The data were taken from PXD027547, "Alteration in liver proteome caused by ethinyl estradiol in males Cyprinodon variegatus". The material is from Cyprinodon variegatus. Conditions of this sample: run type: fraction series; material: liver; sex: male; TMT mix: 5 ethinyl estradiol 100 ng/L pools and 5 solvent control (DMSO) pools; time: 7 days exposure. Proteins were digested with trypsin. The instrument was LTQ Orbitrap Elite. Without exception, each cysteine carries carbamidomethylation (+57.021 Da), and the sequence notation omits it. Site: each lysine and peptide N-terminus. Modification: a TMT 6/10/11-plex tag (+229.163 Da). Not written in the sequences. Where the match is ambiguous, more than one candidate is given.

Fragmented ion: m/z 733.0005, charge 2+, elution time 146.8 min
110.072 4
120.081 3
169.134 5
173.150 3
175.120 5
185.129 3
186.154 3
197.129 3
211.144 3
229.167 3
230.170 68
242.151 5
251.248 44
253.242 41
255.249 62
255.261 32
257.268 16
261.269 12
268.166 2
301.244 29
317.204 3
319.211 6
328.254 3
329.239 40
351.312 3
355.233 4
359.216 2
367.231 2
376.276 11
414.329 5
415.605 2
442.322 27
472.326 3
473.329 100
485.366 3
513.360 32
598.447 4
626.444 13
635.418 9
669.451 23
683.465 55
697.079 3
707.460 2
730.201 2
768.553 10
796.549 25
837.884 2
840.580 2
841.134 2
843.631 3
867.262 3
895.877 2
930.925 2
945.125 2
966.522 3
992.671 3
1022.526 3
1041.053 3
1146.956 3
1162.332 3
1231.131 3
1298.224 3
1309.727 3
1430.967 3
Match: VIALGLPVPK (99%)
Formula: C65[13C]8H127N13[15N]2O15
Precursor error: +1.3 ppm
Matched intensity: 60%
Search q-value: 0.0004
Neutral mass: 1463.986 Da
Order not shown by the fragments: P7-V8
Peak labels: 473.329 (y2); 230.170 (intact tag); 683.465 (b5); 329.239 (b1); 513.360 (b3); 301.244 (a1); 442.322 (b2); 796.549 (b6); 669.451 (y4); 626.444 (b4); 376.276 (y1); 768.553 (a6); 414.329 (a2); 169.134 (internal-PV-CO); 242.151 (internal-ALG); 598.447 (a4); 355.233 (internal-IALG); 185.129 (internal-IA); 992.671 (b8); 485.366 (a3); 197.129 (internal-PV); 211.144 (internal-LP); 367.231 (internal-GLPV); 268.166 (internal-GLP)